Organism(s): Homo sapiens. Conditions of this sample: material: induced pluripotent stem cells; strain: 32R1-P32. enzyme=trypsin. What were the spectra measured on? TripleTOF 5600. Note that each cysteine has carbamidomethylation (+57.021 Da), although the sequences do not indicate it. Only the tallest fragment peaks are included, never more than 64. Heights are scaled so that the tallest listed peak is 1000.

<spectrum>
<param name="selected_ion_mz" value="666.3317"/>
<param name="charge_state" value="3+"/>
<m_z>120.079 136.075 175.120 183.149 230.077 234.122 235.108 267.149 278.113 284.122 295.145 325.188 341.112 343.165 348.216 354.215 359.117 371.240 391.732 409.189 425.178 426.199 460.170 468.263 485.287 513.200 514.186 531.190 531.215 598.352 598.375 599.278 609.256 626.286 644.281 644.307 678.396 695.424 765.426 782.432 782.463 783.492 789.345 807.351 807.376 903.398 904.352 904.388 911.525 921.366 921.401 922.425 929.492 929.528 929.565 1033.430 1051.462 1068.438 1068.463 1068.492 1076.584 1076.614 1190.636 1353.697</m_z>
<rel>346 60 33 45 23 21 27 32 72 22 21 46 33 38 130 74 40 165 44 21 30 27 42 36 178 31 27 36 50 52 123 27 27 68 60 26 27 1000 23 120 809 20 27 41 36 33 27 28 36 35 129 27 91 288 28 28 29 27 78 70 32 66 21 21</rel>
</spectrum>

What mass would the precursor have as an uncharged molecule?
In daltons, 1995.973, from (m/z − 1.00728) × 3.

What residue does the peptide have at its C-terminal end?
Arginine, i.e. R.

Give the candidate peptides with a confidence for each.
ATENDIYNFFSPLNPVR
ID confidence: 0.99
Next best: none

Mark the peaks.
[(175.120, "y(1)"), (371.240, "y(3)"), (485.287, "y(4)"), (598.375, "y(5)"), (695.424, "y(6)"), (348.216, "y(6)(2+)"), (782.463, "y(7)"), (391.732, "y(7)(2+)"), (929.528, "y(8)"), (1076.584, "y(9)"), (1190.636, "y(10)"), (1353.697, "y(11)"), (531.215, "b(5)"), (644.281, "b(6)"), (807.351, "b(7)"), (921.401, "b(8)"), (1068.463, "b(9)"), (354.215, "y(3)-NH3"), (468.263, "y(4)-NH3"), (678.396, "y(6)-NH3"), (765.426, "y(7)-NH3"), (911.525, "y(8)-H2O"), (284.122, "b(3)-H2O"), (513.200, "b(5)-H2O"), (514.186, "b(5)-NH3"), (626.286, "b(6)-H2O"), (789.345, "b(7)-H2O"), (903.398, "b(8)-H2O"), (904.388, "b(8)-NH3"), (1051.462, "b(9)-NH3"), (230.077, "internal ND"), (235.108, "internal FS"), (267.149, "internal FF-CO"), (278.113, "internal YN"), (295.145, "internal FF"), (325.188, "internal PLN"), (343.165, "internal NDI"), (409.189, "internal NFF"), (460.170, "internal TEND"), (120.079, "immonium F"), (136.075, "immonium Y")]

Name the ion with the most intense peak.
Ion y(6) is the peak at m/z 695.424: the last 6 residues (PLNPVR), charge 1+.

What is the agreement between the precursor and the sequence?
The calculated m/z comes out at 666.3303, for an error of +2.1 ppm.

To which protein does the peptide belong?
Heterogeneous nuclear ribonucleoprotein H (HNRNPH1, P31943), residues 300 to 316 (shared; other genes: 1).